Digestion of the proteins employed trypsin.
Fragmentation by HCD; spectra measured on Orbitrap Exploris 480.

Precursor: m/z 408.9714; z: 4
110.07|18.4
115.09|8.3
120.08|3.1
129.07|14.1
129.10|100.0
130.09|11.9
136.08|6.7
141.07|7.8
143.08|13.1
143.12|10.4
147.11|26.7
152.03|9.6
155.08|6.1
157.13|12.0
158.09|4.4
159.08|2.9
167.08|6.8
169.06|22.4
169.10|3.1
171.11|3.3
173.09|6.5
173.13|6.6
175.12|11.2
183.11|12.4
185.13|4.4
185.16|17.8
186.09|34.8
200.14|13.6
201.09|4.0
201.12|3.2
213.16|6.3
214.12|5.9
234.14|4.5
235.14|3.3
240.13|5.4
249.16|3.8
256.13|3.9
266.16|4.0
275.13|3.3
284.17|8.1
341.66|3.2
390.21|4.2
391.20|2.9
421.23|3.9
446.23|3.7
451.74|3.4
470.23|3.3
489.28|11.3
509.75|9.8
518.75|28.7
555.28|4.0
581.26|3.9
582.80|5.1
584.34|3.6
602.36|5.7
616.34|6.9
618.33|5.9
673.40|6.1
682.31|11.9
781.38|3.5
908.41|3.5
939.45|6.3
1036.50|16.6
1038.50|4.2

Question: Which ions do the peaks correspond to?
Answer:
147.11  y(1) +K
284.17  y(2) +H
421.23  y(3) +H
581.26  y(4) +C[Carbamidomethyl]
682.31  y(5) +T
341.66  y(5)(2+)
781.38  y(6) +V
939.45  y(8) +GT
470.23  y(8)(2+)
1036.50  y(9) +P
518.75  y(9)(2+)
582.80  y(10)(2+) +K
186.09  b(2) +GQ
129.10  y(1)-H2O
130.09  y(1)-NH3
266.16  y(2)-H2O
509.75  y(9)-H2O(2+)
169.06  b(2)-NH3
158.09  a(2)
256.13  int. PGT
110.07  imm(H)

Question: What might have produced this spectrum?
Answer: GQVLAKPGTVTC[Carbamidomethyl]HHK (firm)

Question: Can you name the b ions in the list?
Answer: b2.